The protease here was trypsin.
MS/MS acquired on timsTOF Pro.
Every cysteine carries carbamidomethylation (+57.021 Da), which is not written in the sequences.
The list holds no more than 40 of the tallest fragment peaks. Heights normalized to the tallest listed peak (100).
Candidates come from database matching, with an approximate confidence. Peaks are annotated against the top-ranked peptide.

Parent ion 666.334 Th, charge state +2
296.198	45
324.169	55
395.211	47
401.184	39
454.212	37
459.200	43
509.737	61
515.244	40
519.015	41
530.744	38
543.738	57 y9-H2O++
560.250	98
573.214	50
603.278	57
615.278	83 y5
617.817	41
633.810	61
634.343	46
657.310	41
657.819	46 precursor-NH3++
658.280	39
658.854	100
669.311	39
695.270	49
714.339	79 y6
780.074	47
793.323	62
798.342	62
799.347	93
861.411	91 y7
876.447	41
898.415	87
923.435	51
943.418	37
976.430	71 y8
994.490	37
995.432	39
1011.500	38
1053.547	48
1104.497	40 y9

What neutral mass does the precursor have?
1330.653 Da; that is (m/z − 1.00728) times 2.

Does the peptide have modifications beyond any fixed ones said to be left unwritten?
No, nothing to report.

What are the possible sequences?
VKQDFVEDSHK 0.99

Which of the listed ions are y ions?
y5, y6, y7, y8 and y9.

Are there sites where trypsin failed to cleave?
Missed sites: 1, after K2.